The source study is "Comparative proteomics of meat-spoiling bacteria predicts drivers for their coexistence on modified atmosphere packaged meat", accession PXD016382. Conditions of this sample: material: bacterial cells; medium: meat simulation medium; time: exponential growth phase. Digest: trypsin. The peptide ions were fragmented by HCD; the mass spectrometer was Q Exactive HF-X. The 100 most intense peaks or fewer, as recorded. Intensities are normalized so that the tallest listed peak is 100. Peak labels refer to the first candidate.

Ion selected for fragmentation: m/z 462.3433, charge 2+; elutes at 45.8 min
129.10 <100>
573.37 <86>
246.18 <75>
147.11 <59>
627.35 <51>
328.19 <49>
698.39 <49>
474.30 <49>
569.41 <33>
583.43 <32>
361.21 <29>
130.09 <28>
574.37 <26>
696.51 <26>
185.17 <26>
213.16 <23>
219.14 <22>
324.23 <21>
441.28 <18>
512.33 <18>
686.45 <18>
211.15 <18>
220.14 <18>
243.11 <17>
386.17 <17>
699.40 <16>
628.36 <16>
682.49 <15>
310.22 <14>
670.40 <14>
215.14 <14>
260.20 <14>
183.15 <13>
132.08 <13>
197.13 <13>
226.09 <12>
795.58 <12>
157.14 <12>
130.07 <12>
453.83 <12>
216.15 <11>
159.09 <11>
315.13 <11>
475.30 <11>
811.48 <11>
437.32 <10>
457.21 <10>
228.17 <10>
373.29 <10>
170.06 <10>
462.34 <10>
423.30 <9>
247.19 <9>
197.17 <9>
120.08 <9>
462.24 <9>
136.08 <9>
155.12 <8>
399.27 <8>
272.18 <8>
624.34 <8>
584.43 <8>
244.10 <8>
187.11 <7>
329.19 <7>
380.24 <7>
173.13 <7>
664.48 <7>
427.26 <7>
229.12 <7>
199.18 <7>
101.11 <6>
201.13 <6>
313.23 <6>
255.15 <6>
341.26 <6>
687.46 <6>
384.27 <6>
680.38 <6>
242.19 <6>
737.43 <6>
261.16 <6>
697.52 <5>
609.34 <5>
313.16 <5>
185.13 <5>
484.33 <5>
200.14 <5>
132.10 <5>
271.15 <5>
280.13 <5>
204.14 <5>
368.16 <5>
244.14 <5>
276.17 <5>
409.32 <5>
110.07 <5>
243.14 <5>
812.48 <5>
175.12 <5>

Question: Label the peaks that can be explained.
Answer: 147.11 is y1, 260.20 is y2, 373.29 is y3, 583.43 is y5, 696.51 is y6, 795.58 is y7, 228.17 is b2, 341.26 is b3, 664.48 is b6, 129.10 is y1-H2O, 130.09 is y1-NH3, 211.15 is b2-NH3, 324.23 is b3-NH3, 101.11 is a1, 453.83 is prec-NH3 2+, 462.34 is prec 2+, 584.43 is y5 isotope, 697.52 is y6 isotope

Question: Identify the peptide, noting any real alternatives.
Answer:
1) KVIPLLLK [0.99]
Probably co-isolated: KIAAGADAIVLDVK, 3+, precursor 461.95. Ions: 242.19 is b2, 246.18 is y2, 313.23 is b3, 361.21 is y3, 384.27 is b4, 441.28 is b5, 474.30 is y4, 512.33 is b6, 573.37 is y5, 627.35 is b7, 686.45 is y6, 698.39 is b8, 811.48 is b9